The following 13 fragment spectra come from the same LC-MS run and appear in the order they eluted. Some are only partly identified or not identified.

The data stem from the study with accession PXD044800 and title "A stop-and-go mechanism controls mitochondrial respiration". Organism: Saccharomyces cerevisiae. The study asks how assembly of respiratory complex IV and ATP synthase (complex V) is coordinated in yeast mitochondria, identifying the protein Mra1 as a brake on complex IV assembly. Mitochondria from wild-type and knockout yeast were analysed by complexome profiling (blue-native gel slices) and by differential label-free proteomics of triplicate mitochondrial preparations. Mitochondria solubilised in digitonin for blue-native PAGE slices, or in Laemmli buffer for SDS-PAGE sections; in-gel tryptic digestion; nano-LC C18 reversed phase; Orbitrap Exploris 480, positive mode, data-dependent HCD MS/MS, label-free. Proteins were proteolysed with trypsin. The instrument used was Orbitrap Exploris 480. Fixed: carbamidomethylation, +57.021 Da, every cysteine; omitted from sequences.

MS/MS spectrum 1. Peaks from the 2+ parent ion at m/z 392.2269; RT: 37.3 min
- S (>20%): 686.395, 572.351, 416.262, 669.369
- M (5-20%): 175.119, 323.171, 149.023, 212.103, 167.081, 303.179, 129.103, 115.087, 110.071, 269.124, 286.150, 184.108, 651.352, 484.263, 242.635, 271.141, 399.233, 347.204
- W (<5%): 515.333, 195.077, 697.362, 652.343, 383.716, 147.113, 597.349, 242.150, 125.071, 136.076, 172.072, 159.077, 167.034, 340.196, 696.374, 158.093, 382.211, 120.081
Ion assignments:
y(1): 175.119
y(2): 303.179
y(3): 416.262
y(4): 515.333
y(5): 572.351
y(6): 686.395
b(2): 212.103
b(3): 269.124
y(1)-NH3: 158.093
y(2)-NH3: 286.150
y(3)-NH3: 399.233
y(6)-NH3: 669.369
b(2)-NH3: 195.077
a(2): 184.108
parent-NH3^2+: 383.716
int(NG): 172.072
int(IQ): 242.150
int(NGV): 271.141
Interpretation: PNGVIQR
Posterior probability: 0.99
Alternatives: none found
Calculated mass: 782.4399 Da | Precursor error: -0.8 ppm | Intensity explained: 69% | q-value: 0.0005 | Protein: Small ribosomal subunit protein bS1m (MRP51, Q02950) | Measured neutral mass: 782.439 Da

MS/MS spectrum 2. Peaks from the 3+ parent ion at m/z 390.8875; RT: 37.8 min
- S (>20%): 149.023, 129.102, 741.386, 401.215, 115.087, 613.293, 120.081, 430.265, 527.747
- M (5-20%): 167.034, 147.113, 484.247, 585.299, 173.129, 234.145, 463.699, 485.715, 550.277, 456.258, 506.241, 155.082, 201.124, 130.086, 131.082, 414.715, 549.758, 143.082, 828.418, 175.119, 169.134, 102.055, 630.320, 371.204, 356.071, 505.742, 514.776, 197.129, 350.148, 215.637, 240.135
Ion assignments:
y(1): 147.113
y(2): 234.145
y(4): 430.265
y(4)^2+: 215.637
b(4): 484.247
b(5): 613.293
b(6): 741.386
y(1)-H2O: 129.102
y(1)-NH3: 130.086
a(4): 456.258
a(5): 585.299
imm. E: 102.055
Interpretation: [Formyl]-REGLEKPVSK
Posterior probability: 0.45
Alternatives: REGLEK[Formyl]PVSK, probability 0.25
Too few site-determining ions to place the modification firmly.
Measured neutral mass: 1169.641 Da

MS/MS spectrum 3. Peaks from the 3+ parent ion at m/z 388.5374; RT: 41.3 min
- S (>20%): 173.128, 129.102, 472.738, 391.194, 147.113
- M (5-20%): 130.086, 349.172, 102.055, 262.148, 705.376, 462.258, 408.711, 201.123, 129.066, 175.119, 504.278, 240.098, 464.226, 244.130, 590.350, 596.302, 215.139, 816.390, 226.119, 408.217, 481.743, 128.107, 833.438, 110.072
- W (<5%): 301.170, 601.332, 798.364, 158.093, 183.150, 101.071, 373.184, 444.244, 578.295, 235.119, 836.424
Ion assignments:
y(1): 147.113
y(3): 349.172
y(4): 462.258
y(5): 590.350
y(6): 705.376
y(7): 833.438
y(8)^2+: 481.743
b(2): 201.123
y(1)-H2O: 129.102
y(1)-NH3: 130.086
y(2)-H2O: 244.130
y(4)-H2O: 444.244
y(7)-H2O^2+: 408.217
y(7)-NH3^2+: 408.711
y(8)-H2O^2+: 472.738
a(2): 173.128
imm. Q: 101.071
imm. E: 102.055
Interpretation: SLEQDKLSDK as its M+1 isotope
Posterior probability: 0.99
Alternatives: none found
Calculated mass: 1161.5877 Da | Intensity explained: 67% | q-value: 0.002 | Protein: Small ribosomal subunit protein uS2m (MRP4, P32902) | Measured neutral mass: 1162.590 Da (M+1 peak)

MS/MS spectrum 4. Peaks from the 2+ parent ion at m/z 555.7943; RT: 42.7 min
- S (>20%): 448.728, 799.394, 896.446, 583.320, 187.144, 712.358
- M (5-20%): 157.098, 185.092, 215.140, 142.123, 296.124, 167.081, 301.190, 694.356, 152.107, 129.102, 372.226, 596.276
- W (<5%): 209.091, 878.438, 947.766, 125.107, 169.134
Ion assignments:
y(3): 301.190
y(4): 372.226
y(6): 583.320
y(7): 712.358
y(8): 799.394
y(9): 896.446
y(9)^2+: 448.728
b(2): 215.140
y(1)-H2O: 129.102
y(7)-H2O: 694.356
y(9)-H2O: 878.438
a(2): 187.144
int(PS-CO): 157.098
int(PS-H2O): 167.081
int(PS): 185.092
Interpretation: LTPSEPNAGPK
Posterior probability: 0.99
Alternatives: none found
Calculated mass: 1109.5717 Da | Precursor error: +2.1 ppm | Intensity explained: 89% | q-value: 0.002 | Protein: Succinate/fumarate mitochondrial transporter (SFC1, P33303) | Measured neutral mass: 1109.574 Da

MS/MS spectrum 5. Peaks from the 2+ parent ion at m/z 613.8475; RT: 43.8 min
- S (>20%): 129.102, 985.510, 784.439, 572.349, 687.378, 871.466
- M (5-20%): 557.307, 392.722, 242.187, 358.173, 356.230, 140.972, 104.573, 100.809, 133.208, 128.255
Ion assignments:
y(5): 572.349
y(6): 687.378
y(7): 784.439
y(7)^2+: 392.722
y(8): 871.466
y(9): 985.510
y(10)^2+: 557.307
b(2): 242.187
b(3): 356.230
Interpretation: LKNSPN[Deamidated]GVIQR
Posterior probability: 0.98
Alternatives: none found
Calculated mass: 1225.6779 Da | Precursor error: +2.1 ppm | Intensity explained: 66% | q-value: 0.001 | Protein: Small ribosomal subunit protein bS1m (MRP51, Q02950) | Measured neutral mass: 1225.680 Da

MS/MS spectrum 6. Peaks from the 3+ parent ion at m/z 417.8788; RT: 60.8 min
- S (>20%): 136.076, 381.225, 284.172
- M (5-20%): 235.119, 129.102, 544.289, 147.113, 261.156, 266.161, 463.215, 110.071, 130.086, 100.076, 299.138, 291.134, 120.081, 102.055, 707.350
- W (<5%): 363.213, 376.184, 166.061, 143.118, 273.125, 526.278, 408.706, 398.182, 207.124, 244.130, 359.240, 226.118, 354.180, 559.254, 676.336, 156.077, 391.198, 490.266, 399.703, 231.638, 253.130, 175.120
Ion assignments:
y(1): 147.113
y(2): 261.156
y(3): 376.184
y(4): 463.215
b(2): 244.130
b(3): 391.198
b(4): 490.266
b(6): 676.336
y(1)-H2O: 129.102
y(1)-NH3: 130.086
b(2)-H2O: 226.118
imm. E: 102.055
imm. F: 120.081
Interpretation: DKFVEGLSN[Deamidated]NK
Posterior probability: 0.95
Alternatives: DKFVEGLSNN[Deamidated]K, probability 0.05
Too few site-determining ions to place the modification firmly.
Calculated mass: 1250.6143 Da | Precursor error: +0.2 ppm | Intensity explained: 23% | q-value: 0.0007 | Protein: Respiratory supercomplex factor 2, mitochondrial (RCF2, P53721) | Measured neutral mass: 1250.615 Da

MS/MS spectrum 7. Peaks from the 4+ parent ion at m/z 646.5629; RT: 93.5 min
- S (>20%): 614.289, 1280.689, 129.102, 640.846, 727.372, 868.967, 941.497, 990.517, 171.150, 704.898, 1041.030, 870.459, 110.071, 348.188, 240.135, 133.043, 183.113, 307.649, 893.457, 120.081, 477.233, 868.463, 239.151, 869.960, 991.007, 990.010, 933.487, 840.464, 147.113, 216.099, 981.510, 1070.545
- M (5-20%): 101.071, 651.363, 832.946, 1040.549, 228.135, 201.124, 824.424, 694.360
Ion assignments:
y(1): 147.113
y(3): 348.188
y(4): 477.233
y(5): 614.289
y(5)^2+: 307.649
y(6): 727.372
y(7): 840.464
y(8): 941.497
y(9): 1070.545
y(11): 1280.689
y(11)^2+: 640.846
y(12)^2+: 704.898
y(15)^2+: 868.967
y(16)^2+: 933.487
y(17)^2+: 990.517
y(18)^2+: 1041.030
y(18)^3+: 694.360
b(2): 228.135
y(1)-H2O: 129.102
y(17)-H2O^2+: 981.510
int(TN): 216.099
imm. Q: 101.071
imm. H: 110.071
imm. C(cam): 133.043
Interpretation: LNDCTNEAQ[Deamidated]QKPLETLIHENSK
Posterior probability: 0.50
Alternatives: LNDCTNEAQQ[Deamidated]KPLETLIHENSK, probability 0.35; LNDCTN[Deamidated]EAQQKPLETLIHENSK, probability 0.10
Too few site-determining ions to place the modification firmly.
Protein: Small ribosomal subunit protein mS43 (MRP1, P10662) | Measured neutral mass: 2582.222 Da

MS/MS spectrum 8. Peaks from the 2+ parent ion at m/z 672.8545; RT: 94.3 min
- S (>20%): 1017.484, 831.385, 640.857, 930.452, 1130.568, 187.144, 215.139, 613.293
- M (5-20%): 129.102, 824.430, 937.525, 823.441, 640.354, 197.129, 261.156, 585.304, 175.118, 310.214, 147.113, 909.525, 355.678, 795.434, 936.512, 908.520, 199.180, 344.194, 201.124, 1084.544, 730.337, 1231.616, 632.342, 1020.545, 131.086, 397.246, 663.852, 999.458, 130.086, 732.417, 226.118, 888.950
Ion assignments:
y(1): 175.118
y(6): 730.337
y(7): 831.385
y(8): 930.452
y(9): 1017.484
y(10): 1130.568
y(11): 1231.616
b(2): 215.139
b(2)-H2O: 197.129
b(3)-H2O: 310.214
b(4)-H2O: 397.246
a(2): 187.144
parent-H2O^2+: 663.852
int(IS): 201.124
Interpretation: LTISVTD[Dehydrated]TEVER
Posterior probability: 0.35
Alternatives: LTISVTDT[Dehydrated]EVER, probability 0.25; LTISVTDTE[Dehydrated]VER, probability 0.15; LTISVTDTEVE[Dehydrated]R, probability 0.15
Too few site-determining ions to place the modification firmly.
Protein: Cytochrome b-c1 complex subunit 1, mitochondrial (COR1, P07256) | Measured neutral mass: 1343.694 Da

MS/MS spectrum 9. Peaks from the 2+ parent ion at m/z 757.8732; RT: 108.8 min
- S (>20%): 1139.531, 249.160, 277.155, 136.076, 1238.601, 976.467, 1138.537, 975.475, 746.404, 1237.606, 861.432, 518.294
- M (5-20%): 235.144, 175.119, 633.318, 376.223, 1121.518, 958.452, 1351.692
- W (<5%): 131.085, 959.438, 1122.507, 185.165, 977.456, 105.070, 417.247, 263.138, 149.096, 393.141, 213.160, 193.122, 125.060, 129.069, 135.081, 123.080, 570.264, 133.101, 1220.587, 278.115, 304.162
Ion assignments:
y(1): 175.119
y(2): 304.162
y(3): 417.247
y(4): 518.294
y(5): 633.318
y(6): 746.404
y(7): 861.432
y(8): 976.467
y(9): 1139.531
y(9)^2+: 570.264
y(10): 1238.601
b(2): 277.155
b(3): 376.223
y(8)-H2O: 958.452
y(8)-NH3: 959.438
y(9)-H2O: 1121.518
y(10)-H2O: 1220.587
a(2): 249.160
int(LV-CO): 185.165
int(LV): 213.160
int(VY-CO): 235.144
int(VY): 263.138
imm. Y: 136.076
Interpretation: YLVYN[Deamidated]DLDTLER
Posterior probability: 0.98
Alternatives: none found
Calculated mass: 1513.7300 Da | Precursor error: +1.2 ppm | Intensity explained: 81% | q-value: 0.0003 | Protein: Small ribosomal subunit protein bS1m (MRP51, Q02950) | Measured neutral mass: 1513.732 Da

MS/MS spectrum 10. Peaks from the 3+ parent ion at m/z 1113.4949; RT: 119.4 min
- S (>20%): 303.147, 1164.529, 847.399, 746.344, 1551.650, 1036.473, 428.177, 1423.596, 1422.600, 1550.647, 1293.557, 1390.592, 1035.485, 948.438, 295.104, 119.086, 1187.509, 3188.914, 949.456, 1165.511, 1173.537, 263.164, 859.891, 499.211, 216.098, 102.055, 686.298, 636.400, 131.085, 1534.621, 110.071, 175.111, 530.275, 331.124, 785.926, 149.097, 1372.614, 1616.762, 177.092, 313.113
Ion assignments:
y(2): 303.147
y(4): 530.275
y(6): 746.344
y(7): 847.399
y(8): 948.438
y(9): 1035.485
y(10): 1164.529
y(11): 1293.557
y(12): 1422.600
y(13): 1550.647
b(3): 331.124
b(4): 428.177
b(5): 499.211
b(11): 1187.509
b(3)-H2O: 313.113
b(13)-H2O^2+: 686.298
a(1): 102.055
int(NT): 216.098
imm. H: 110.071
y(12) iso1: 1423.596
y(13) iso1: 1551.650
Interpretation: [Formyl]-TSNPAGSWKDDTTLNTAQEEESTTSENLHF
Posterior probability: 0.35
Alternatives: none found
Measured neutral mass: 3337.463 Da

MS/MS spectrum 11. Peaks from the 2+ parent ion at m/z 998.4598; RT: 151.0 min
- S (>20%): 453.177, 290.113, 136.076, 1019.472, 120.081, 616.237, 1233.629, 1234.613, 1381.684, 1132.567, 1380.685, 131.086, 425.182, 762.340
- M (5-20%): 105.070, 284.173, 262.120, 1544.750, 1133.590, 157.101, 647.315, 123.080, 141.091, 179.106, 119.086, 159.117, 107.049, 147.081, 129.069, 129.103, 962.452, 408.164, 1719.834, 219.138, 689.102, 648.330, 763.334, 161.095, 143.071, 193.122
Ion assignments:
y(2): 284.173
y(5): 647.315
y(6): 762.340
y(8): 962.452
y(9): 1019.472
y(10): 1132.567
y(11): 1233.629
y(12): 1380.685
b(2): 290.113
b(3): 453.177
b(4): 616.237
y(1)-H2O: 129.103
a(2): 262.120
a(3): 425.182
imm. F: 120.081
imm. Y: 136.076
y(12) iso1: 1381.684
Interpretation: [Formyl]-NFYYFTIGSIDSFEHK
Posterior probability: 0.85
Alternatives: none found
Calculated mass: 1994.9050 Da | Precursor error: +0.0 ppm | Intensity explained: 69% | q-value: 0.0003 | Protein: Mitochondrial inner membrane m-AAA protease component YTA12 (YTA12, P40341) | Measured neutral mass: 1994.905 Da

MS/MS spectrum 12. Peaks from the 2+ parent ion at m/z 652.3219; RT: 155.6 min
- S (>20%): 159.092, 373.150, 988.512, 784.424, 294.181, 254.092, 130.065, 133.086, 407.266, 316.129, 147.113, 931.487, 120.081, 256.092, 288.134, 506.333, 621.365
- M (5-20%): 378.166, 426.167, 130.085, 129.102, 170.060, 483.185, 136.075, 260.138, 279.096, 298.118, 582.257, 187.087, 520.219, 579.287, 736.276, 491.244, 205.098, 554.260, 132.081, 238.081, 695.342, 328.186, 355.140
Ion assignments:
y(1): 147.113
y(2): 294.181
y(3): 407.266
y(4): 506.333
y(5): 621.365
y(6): 784.424
y(7): 931.487
y(8): 988.512
b(2): 316.129
b(3): 373.150
b(4): 520.219
y(1)-H2O: 129.102
y(1)-NH3: 130.085
y(9)-NH3^2+: 579.287
b(2)-H2O: 298.118
b(3)-H2O: 355.140
a(2): 288.134
int(GF): 205.098
int(YD): 279.096
int(DVL): 328.186
int(YDV): 378.166
int(FYD): 426.167
int(GFYD): 483.185
imm. F: 120.081
imm. Y: 136.075
imm. W: 159.092
Interpretation: [Formyl]-TWGFYDVLFK
Posterior probability: 0.85
Alternatives: none found
Calculated mass: 1302.6285 Da | Precursor error: +0.6 ppm | Intensity explained: 75% | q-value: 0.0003 | Protein: Probable 2-methylcitrate dehydratase (PDH1, Q12428) | Measured neutral mass: 1302.629 Da

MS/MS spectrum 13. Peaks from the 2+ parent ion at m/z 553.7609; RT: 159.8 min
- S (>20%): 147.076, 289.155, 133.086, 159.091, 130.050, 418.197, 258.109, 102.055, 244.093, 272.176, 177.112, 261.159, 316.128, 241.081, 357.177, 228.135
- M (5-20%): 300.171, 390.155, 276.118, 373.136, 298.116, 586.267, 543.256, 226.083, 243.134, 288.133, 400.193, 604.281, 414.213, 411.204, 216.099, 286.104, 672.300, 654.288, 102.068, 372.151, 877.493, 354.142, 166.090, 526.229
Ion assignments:
y(1): 147.076
y(2): 276.118
b(2): 289.155
b(3): 418.197
b(4): 604.281
y(1)-NH3: 130.050
y(2)-H2O: 258.109
y(3)-H2O: 372.151
y(3)-NH3: 373.136
y(5)-NH3: 672.300
b(4)-H2O: 586.267
a(2): 261.159
int(NE-CO): 216.099
int(NE-H2O): 226.083
int(LN): 228.135
int(LE): 243.134
int(NE): 244.093
int(WL-CO): 272.176
int(EW-CO): 288.133
int(EW-H2O): 298.116
int(WL): 300.171
int(EW): 316.128
int(LNE): 357.177
int(WLN): 414.213
int(EWLN): 543.256
imm. E: 102.055
imm. W: 159.091
Interpretation: [Formyl]-FLEWLNEQ
Posterior probability: 0.80
Alternatives: none found
Measured neutral mass: 1105.507 Da